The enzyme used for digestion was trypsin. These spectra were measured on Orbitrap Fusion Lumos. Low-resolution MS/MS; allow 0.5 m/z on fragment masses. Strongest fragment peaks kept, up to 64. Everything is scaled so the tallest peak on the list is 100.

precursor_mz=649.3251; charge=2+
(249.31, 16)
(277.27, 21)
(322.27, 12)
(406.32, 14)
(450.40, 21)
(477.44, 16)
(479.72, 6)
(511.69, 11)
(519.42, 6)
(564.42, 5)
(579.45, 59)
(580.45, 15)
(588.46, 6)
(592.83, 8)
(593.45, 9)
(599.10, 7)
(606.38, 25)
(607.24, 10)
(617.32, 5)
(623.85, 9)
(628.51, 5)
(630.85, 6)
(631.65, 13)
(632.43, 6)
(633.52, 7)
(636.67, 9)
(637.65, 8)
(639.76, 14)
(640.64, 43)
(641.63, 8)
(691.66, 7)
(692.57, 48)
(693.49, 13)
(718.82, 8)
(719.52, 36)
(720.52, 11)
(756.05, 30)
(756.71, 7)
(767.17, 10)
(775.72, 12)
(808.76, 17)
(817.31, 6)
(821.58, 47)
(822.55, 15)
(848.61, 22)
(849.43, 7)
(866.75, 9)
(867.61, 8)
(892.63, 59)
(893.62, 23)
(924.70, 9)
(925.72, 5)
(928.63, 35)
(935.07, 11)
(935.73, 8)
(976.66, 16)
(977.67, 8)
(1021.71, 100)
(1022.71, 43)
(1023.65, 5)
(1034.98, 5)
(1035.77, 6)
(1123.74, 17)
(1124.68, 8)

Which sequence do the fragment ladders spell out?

Precursor m/z = 649.3251, charge = 2+, neutral mass = 1296.636 Da.

y ladder (C-terminus first), start = water + proton (19.018):
y2 322.27: +303.25 = a gap (could be F + R, or M(+15.99) + R, in either order)
y3 450.40: +128.13 = K/Q
y4 579.45: +129.05 = E
y5 692.57: +113.12 = L/I
y6 821.58: +129.01 = E
y7 892.63: +71.05 = A
y8 1021.71: +129.08 = E
From the last y ion to the intact peptide (MH+): 275.93 = a gap (could be E + F, or E + M(+15.99), or L/I + Y, in either order)

For the b series, read from the N-terminus and start from a proton (1.007):
b2 277.27: +276.26 = a gap (could be E + F, or E + M(+15.99), or L/I + Y, in either order)
b3 406.32: +129.05 = E
b4 477.44: +71.12 = A
b5 606.38: +128.94 = E
b6 719.52: +113.14 = L/I
b7 848.61: +129.09 = E
b8 976.66: +128.05 = K/Q
b9 1123.74: +147.08 = F
Step from the last b ion to MH+ less water: 155.89 = R

What the steps support is [276.26 Da]EAELE(K/Q)FR; they leave the rest open. I and L are not distinguished.

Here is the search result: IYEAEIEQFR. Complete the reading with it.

The gap of 276.26 is IY, calculated 276.147.
The whole peptide comes to 1296.635 Da, against 1296.636 measured.

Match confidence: almost certain, 99%
Labelled peaks: 322.27 is y2 +FR | 450.40 is y3 +Q | 579.45 is y4 +E | 692.57 is y5 +I | 821.58 is y6 +E | 892.63 is y7 +A | 1021.71 is y8 +E | 511.69 is y8++ | 277.27 is b2 +IY | 406.32 is b3 +E | 477.44 is b4 +A | 606.38 is b5 +E | 719.52 is b6 +I | 848.61 is b7 +E | 976.66 is b8 +Q | 1123.74 is b9 +F | 588.46 is b5-H2O | 249.31 is a2 | 640.64 is prec-H2O++ | 580.45 is y4 13C | 607.24 is b5 13C | 693.49 is y5 13C | 720.52 is b6 13C | 822.55 is y6 13C | 849.43 is b7 13C | 893.62 is y7 13C | 977.67 is b8 13C | 1022.71 is y8 13C | 1124.68 is b9 13C